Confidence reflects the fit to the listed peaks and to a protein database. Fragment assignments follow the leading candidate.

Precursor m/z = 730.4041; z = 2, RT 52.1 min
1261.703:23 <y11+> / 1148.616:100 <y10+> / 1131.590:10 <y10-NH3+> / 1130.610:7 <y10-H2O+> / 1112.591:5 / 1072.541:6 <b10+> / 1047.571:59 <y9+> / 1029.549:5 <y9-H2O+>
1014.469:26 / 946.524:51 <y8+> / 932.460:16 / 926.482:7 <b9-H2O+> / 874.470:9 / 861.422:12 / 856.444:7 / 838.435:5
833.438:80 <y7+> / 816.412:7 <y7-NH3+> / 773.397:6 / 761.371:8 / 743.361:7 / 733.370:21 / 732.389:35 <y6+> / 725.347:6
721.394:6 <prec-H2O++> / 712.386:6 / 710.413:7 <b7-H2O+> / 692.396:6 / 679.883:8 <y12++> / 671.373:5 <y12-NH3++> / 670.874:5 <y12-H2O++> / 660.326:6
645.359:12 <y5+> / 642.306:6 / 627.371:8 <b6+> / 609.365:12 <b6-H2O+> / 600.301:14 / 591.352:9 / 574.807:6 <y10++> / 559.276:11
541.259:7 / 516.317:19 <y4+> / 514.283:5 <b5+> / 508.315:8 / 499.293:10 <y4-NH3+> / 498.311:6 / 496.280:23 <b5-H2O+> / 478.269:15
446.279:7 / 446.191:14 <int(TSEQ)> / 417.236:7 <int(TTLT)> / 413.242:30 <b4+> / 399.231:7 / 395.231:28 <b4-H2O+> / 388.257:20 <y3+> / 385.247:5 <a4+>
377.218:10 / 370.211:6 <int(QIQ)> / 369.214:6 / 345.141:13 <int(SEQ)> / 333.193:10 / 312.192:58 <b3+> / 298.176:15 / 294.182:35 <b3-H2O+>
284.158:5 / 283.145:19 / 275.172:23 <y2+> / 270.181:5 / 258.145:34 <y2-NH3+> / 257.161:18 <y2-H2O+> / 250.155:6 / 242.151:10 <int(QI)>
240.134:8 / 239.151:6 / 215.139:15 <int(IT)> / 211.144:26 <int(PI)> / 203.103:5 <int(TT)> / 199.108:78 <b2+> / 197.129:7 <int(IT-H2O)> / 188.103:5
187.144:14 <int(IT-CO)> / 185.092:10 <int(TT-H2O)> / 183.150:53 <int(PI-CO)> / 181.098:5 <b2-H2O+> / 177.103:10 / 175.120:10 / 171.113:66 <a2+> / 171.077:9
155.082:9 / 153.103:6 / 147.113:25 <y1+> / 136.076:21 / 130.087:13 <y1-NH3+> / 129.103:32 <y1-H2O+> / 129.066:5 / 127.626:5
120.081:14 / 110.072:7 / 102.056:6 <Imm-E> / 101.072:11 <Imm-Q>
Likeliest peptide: TPITTLTSEQIQK (0.99)
Modified residues: none
Matched intensity: 74%
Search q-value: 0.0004
Protein's organism: Homo sapiens
Neutral mass: 1458.794 Da
Peptide ends: one end was not made by the enzyme
Order not fixed by the main ion series: none

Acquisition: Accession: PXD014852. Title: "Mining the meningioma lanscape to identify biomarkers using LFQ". The sample derives from Homo sapiens. Recorded for this sample: material: brain tumor tissue; clinical group: meningioma. Proteins were proteolysed with trypsin. Instrument and fragmentation method: Q Exactive, HCD.